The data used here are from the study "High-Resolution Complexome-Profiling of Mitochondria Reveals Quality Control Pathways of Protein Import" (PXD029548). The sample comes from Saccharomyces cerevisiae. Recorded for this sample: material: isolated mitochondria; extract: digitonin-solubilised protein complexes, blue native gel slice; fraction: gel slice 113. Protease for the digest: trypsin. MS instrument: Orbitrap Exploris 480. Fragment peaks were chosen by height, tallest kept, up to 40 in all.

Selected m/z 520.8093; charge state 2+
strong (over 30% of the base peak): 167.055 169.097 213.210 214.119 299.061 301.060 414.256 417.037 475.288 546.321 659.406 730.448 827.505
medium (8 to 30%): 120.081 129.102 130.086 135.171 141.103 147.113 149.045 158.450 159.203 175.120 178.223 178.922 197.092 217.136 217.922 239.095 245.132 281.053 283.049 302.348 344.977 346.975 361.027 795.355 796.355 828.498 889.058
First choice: VNPAIAGSLAK - 99%
PTMs: none | Formula: C46H81N13O14 | Precursor error: +1.4 ppm | Matched intensity: 36% | Order not fixed by the main ion series: V1-N2, G7-A10
Matched peaks: 129.102 = y1-H2O, 130.086 = y1-NH3, 147.113 = y1, 197.092 = b2-NH3, 214.119 = b2, 414.256 = y9 2+, 475.288 = y5, 546.321 = y6, 659.406 = y7, 730.448 = y8, 827.505 = y9